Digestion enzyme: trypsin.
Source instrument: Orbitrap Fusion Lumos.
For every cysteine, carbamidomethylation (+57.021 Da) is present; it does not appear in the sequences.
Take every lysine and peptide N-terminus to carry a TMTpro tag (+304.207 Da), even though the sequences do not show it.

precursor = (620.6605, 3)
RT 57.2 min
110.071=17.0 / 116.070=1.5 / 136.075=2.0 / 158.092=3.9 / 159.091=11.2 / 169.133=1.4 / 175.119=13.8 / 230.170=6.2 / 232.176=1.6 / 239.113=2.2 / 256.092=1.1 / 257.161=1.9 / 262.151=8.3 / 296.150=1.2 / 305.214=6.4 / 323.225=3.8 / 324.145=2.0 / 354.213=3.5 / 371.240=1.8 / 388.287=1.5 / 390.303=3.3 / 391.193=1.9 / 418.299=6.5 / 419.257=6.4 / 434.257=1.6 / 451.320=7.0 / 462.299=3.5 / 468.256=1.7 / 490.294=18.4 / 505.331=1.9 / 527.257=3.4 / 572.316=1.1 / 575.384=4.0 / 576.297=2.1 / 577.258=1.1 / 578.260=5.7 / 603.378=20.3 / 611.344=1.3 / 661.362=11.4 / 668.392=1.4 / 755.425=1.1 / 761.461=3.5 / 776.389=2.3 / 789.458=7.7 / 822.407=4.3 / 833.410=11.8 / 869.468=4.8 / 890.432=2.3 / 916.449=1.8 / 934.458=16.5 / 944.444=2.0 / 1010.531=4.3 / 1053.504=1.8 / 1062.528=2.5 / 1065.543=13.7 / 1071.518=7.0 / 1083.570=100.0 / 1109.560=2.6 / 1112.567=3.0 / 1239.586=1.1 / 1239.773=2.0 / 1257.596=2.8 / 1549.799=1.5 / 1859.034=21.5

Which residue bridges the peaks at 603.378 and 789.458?
The step is 186.080; tryptophan (W) has residue mass 186.079 and matches it.

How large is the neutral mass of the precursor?
1858.960 Da, which is the difference m/z − 1.00728 multiplied by 3.

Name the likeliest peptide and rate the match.
NALWHTGDTASQVR
Confidence: very high

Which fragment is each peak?
imm(H) at 110.071, y1-NH3 at 158.092, imm(W) at 159.091, y1 at 175.119, internal HT at 239.113, y2-NH3 at 257.161, internal WH-CO at 296.150, cleaved tag at 305.214, internal WH at 324.145, b1 at 419.257, a2 at 462.299, b2 at 490.294, y10-H2O^2 at 527.257, a3 at 575.384, b3 at 603.378, y6 at 661.362, a4 at 761.461, y7 at 776.389, b4 at 789.458, y8 at 833.410, y9-H2O at 916.449, y9 at 934.458, b6-NH3 at 1010.531, y10-H2O at 1053.504, y10 at 1071.518, y11-H2O at 1239.586, y11 at 1257.596

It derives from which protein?
Cartilage oligomeric matrix protein (Comp, Q9R0G6), residues 650 to 663 (shared; other genes: 1).